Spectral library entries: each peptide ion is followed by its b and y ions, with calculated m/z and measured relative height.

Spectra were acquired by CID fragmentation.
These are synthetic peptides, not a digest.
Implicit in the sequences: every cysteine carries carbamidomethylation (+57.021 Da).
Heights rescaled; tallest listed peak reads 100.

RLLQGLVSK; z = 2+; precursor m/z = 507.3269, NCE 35
147.113 : 5 y(1)
234.145 : 44 y(2)
270.192 : 2 b(2)
284.682 : 2 b(5)^2
333.213 : 15 y(3)
341.224 : 6 b(6)^2
383.277 : 7 b(3)
390.758 : 2 b(7)^2
434.274 : 8 b(8)^2
446.297 : 2 y(4)
511.335 : 2 b(4)
568.357 : 14 b(5)
631.377 : 2 y(6)
681.441 : 49 b(6)
744.461 : 3 y(7)
780.509 : 100 b(7)
857.545 : 4 y(8)
867.541 : 36 b(8)

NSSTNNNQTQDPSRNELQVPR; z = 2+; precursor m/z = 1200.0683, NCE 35
499.299 : 13 y(4)
598.331 : 93 y(10)^2
612.383 : 73 y(5)
618.248 : 13 b(6)
732.291 : 13 b(7)
741.425 : 40 y(6)
770.397 : 27 y(13)^2
834.427 : 13 y(14)^2
855.468 : 100 y(7)
860.349 : 20 b(8)
891.448 : 40 y(15)^2
950.923 : 47 b(17)^2
961.397 : 27 b(9)
1005.491 : 13 y(17)^2
1011.569 : 40 y(8)
1014.952 : 33 b(18)^2
1056.015 : 47 y(18)^2
1064.486 : 20 b(19)^2
1098.601 : 20 y(9)
1099.531 : 40 y(19)^2
1143.047 : 40 y(20)^2
1195.654 : 53 y(10)
1204.483 : 13 b(11)
1310.681 : 13 y(11)
1544.668 : 47 b(14)
1658.711 : 33 b(15)
1781.889 : 13 y(15)
1787.754 : 73 b(16)
1900.838 : 13 b(17)

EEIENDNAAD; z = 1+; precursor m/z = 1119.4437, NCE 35
501.219 : 2 b(4)
615.262 : 9 b(5)
619.232 : 12 y(6)
730.289 : 19 b(6)
748.274 : 22 y(7)
844.332 : 17 b(7)
861.358 : 19 y(8)
915.369 : 77 b(8)
986.406 : 100 b(9)
990.401 : 5 y(9)

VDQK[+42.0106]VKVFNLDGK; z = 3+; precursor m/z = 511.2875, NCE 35
204.134 : 10 y(2)
215.103 : 14 b(2)
216.626 : 1 y(4)^2
306.671 : 2 b(5)^2
319.161 : 4 y(3)
343.161 : 4 b(3)
347.182 : 8 y(6)^2
370.719 : 14 b(6)^2
396.716 : 6 y(7)^2
420.253 : 12 b(7)^2
432.245 : 9 y(4)
460.764 : 27 y(8)^2
493.787 : 6 b(8)^2
546.288 : 14 y(5)
550.809 : 3 b(9)^2
595.351 : 30 y(10)^2
607.351 : 3 b(10)^2
612.335 : 24 b(5)
659.380 : 100 y(11)^2
664.864 : 17 b(11)^2
693.357 : 28 y(6)
716.893 : 85 y(12)^2
740.430 : 6 b(6)
792.425 : 32 y(7)
839.499 : 7 b(7)
986.567 : 2 b(8)

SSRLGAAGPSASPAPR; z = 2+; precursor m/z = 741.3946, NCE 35
272.172 : 13 y(2)
331.172 : 20 b(3)
343.209 : 4 y(3)
391.711 : 2 y(8)^2
399.217 : 2 b(9)^2
440.262 : 30 y(4)
442.733 : 6 b(10)^2
444.257 : 6 b(4)
478.251 : 2 b(11)^2
491.259 : 2 y(11)^2
501.278 : 6 b(5)
519.770 : 2 y(12)^2
521.767 : 6 b(12)^2
527.294 : 26 y(5)
570.294 : 4 b(13)^2
572.315 : 9 b(6)
576.312 : 2 y(13)^2
598.331 : 17 y(6)
605.812 : 4 b(14)^2
643.352 : 20 b(7)
654.339 : 20 b(15)^2
685.363 : 7 y(7)
697.879 : 11 y(15)^2
700.374 : 17 b(8)
782.416 : 46 y(8)
797.426 : 4 b(9)
839.437 : 100 y(9)
884.458 : 7 b(10)
910.474 : 67 y(10)
955.496 : 20 b(11)
981.511 : 22 y(11)
1038.533 : 72 y(12)
1042.528 : 57 b(12)
1139.580 : 2 b(13)
1151.617 : 63 y(13)
1210.617 : 76 b(14)
1307.718 : 11 y(14)

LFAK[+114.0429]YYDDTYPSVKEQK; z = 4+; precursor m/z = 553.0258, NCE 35
261.160 : 7 b(2)
332.197 : 1 b(3)
408.235 : 3 y(7)^2
437.214 : 5 y(11)^3
450.734 : 3 b(6)^2
489.766 : 2 y(8)^2
491.568 : 6 y(12)^3
508.248 : 3 b(7)^2
540.290 : 4 y(9)^2
574.335 : 2 b(4)
597.804 : 8 y(10)^2
626.635 : 9 y(14)^3
650.314 : 100 y(15)^3
655.317 : 18 y(11)^2
699.337 : 19 y(16)^3
736.849 : 3 y(12)^2
737.398 : 6 b(5)
815.462 : 2 y(7)
818.380 : 4 y(13)^2

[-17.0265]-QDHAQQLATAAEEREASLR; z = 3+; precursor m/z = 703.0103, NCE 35
346.143 : 6 b(6)^2
364.125 : 39 b(3)
366.212 : 9 y(6)^2
375.235 : 2 y(3)
430.733 : 13 y(7)^2
435.162 : 21 b(4)
446.272 : 8 y(4)
495.254 : 3 y(8)^2
530.773 : 6 y(9)^2
563.221 : 22 b(5)
566.291 : 10 y(10)^2
575.315 : 4 y(5)
616.815 : 14 y(11)^2
652.334 : 30 y(12)^2
688.807 : 1 b(13)^2
691.279 : 42 b(6)
708.876 : 21 y(13)^2
731.416 : 2 y(6)
766.858 : 1 b(14)^2
772.905 : 84 y(14)^2
804.363 : 10 b(7)
831.379 : 5 b(15)^2
836.934 : 100 y(15)^2
860.458 : 2 y(7)
866.898 : 3 b(16)^2
872.453 : 86 y(16)^2
875.401 : 6 b(8)
910.414 : 3 b(17)^2
940.982 : 1 y(17)^2
966.956 : 1 b(18)^2
976.448 : 2 b(9)
1118.522 : 1 b(11)
1247.565 : 2 b(12)

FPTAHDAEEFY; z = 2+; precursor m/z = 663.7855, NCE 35
245.128 : 2 b(2)
277.640 : 3 b(5)^2
329.150 : 30 y(2)
346.176 : 2 b(3)
370.672 : 1 b(7)^2
417.213 : 2 b(4)
435.193 : 4 b(8)^2
458.192 : 5 y(3)
491.201 : 5 y(8)^2
499.714 : 65 b(9)^2
541.725 : 5 y(9)^2
554.272 : 8 b(5)
573.249 : 94 b(10)^2
587.235 : 5 y(4)
590.251 : 12 y(10)^2
669.299 : 2 b(6)
740.336 : 11 b(7)
773.299 : 2 y(6)
869.379 : 26 b(8)
910.358 : 3 y(7)
981.395 : 6 y(8)
998.421 : 100 b(9)
1082.443 : 9 y(9)
1145.490 : 35 b(10)

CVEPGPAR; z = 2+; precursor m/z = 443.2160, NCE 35
175.119 : 2 y(1)
249.145 : 6 y(5)^2
260.106 : 32 b(2)
343.209 : 2 y(3)
389.149 : 55 b(3)
400.230 : 4 y(4)
497.283 : 100 y(5)
543.223 : 2 b(5)
626.326 : 63 y(6)
711.313 : 2 b(7)

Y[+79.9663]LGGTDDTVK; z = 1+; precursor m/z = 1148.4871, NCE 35
347.229 : 15 y(3)
357.121 : 2 b(2)
414.142 : 3 b(3)
462.256 : 61 y(4)
572.212 : 7 b(5)
577.283 : 17 y(5)
678.330 : 13 y(6)
687.239 : 5 b(6)
735.352 : 25 y(7)
792.373 : 100 y(8)
802.266 : 21 b(7)
903.313 : 18 b(8)
905.457 : 11 y(9)
1002.382 : 46 b(9)

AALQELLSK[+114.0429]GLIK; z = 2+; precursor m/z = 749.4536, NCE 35
256.166 : 4 b(3)
260.197 : 11 y(2)
373.281 : 8 y(3)
384.224 : 5 b(4)
430.302 : 51 y(4)
436.782 : 2 y(7)^2
493.324 : 1 y(8)^2
513.267 : 13 b(5)
557.845 : 2 y(9)^2
563.317 : 1 b(10)^2
619.859 : 2 b(11)^2
621.874 : 11 y(10)^2
626.351 : 27 b(6)
672.440 : 46 y(5)
676.401 : 4 b(12)^2
678.417 : 47 y(11)^2
713.935 : 7 y(12)^2
739.435 : 24 b(7)
759.472 : 100 y(6)
826.467 : 10 b(8)
872.556 : 81 y(7)
985.640 : 52 y(8)
1068.605 : 20 b(9)
1114.683 : 46 y(9)
1125.626 : 7 b(10)
1238.710 : 18 b(11)
1242.742 : 11 y(10)
1351.794 : 29 b(12)

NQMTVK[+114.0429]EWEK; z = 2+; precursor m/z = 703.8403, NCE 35
243.109 : 43 b(2)
276.155 : 11 y(2)
374.149 : 34 b(3)
408.705 : 4 b(6)^2
462.235 : 32 y(3)
466.745 : 2 y(6)^2
473.227 : 4 b(7)^2
475.197 : 15 b(4)
517.269 : 3 y(7)^2
566.266 : 1 b(8)^2
574.265 : 16 b(5)
582.790 : 24 y(8)^2
591.277 : 49 y(4)
630.788 : 9 b(9)^2
646.819 : 72 y(9)^2
816.403 : 19 b(6)
833.415 : 100 y(5)
932.484 : 58 y(6)
945.446 : 15 b(7)
1033.531 : 97 y(7)
1131.525 : 11 b(8)
1164.572 : 96 y(8)
1260.568 : 21 b(9)